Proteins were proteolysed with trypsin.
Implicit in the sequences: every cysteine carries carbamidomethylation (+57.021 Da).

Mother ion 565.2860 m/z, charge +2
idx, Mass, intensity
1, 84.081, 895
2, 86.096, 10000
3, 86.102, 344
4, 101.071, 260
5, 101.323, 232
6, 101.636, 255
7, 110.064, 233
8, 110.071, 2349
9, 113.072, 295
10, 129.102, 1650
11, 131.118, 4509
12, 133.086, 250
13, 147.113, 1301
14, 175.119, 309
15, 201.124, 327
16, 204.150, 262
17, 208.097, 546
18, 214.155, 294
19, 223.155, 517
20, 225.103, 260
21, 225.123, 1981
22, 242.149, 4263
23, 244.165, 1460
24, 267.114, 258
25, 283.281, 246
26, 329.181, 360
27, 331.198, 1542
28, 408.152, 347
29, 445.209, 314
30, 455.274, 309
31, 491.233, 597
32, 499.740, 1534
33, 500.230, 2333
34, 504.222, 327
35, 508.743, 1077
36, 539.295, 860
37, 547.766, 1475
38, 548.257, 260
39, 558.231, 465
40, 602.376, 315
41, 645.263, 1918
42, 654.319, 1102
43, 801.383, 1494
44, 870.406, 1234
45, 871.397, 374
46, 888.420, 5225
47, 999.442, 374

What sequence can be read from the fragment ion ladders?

For the precursor at m/z 565.2860 in charge state 2+, the neutral mass is 1128.557 Da.

The y series is read from the C-terminus and starts from water plus a proton (19.018):
y1 147.113: +128.095 = K
y2 244.165: +97.052 = P
y3 331.198: +87.033 = S
y5 539.295: +208.097 = a gap that may be A + H (this step gives no order)
y6 654.319: +115.024 = D
y7 801.383: +147.064 = F
y8 888.420: +87.037 = S
How far from the last y ion to MH+? 241.14 = a gap that may be L/I + Q (this step gives no order)

b ladder (N-terminus first), start = proton (1.007):
b2 242.149: +241.142 = a gap that may be L/I + Q (this step gives no order)
b3 329.181: +87.032 = S

The steps fix <241.142>SFD<208.097>SPK, where a mass stands for residues that they leave open.

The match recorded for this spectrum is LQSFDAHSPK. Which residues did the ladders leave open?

Gap 241.142 -> LQ (241.143)
Gap 208.097 -> AH (208.096)
Its calculated mass is 1128.556 Da, and the precursor gives 1128.557.

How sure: confident, 99%
Assigned peaks: 84.081 immonium K-17, 86.096 immonium L/I, 101.071 immonium Q, 110.071 immonium H, 129.102 y_1-18, 147.113 y_1, 214.155 a_2, 225.123 b_2-17, 242.149 b_2, 244.165 y_2, 329.181 b_3, 331.198 y_3, 499.740 y_9-18^2+, 500.230 y_9-17^2+, 508.743 y_9^2+, 539.295 y_5, 654.319 y_6, 801.383 y_7, 870.406 y_8-18, 871.397 y_8-17, 888.420 y_8, 999.442 y_9-17